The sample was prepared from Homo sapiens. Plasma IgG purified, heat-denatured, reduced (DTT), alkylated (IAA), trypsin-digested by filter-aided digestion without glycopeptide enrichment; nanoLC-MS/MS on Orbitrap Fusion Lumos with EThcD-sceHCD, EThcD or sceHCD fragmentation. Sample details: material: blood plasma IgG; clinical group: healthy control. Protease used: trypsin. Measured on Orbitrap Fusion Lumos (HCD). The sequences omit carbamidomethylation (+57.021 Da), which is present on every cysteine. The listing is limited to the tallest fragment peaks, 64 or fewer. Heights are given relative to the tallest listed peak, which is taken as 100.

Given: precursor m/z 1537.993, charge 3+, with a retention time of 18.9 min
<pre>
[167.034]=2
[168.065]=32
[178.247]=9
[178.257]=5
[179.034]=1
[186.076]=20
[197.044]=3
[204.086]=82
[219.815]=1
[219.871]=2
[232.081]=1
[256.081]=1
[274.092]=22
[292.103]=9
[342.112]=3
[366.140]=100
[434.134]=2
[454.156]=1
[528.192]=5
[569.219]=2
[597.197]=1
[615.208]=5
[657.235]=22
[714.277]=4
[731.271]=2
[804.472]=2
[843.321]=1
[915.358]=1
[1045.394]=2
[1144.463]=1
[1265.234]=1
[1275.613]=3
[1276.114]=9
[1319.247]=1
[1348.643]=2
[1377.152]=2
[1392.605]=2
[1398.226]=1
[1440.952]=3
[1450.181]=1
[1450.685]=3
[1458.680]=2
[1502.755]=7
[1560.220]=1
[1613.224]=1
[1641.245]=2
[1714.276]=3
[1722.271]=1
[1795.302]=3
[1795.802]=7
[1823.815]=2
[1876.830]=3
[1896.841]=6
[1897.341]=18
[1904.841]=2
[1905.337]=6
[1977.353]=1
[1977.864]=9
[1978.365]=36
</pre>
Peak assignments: no assignments
First choice: none found
Observed mass: 4610.957 Da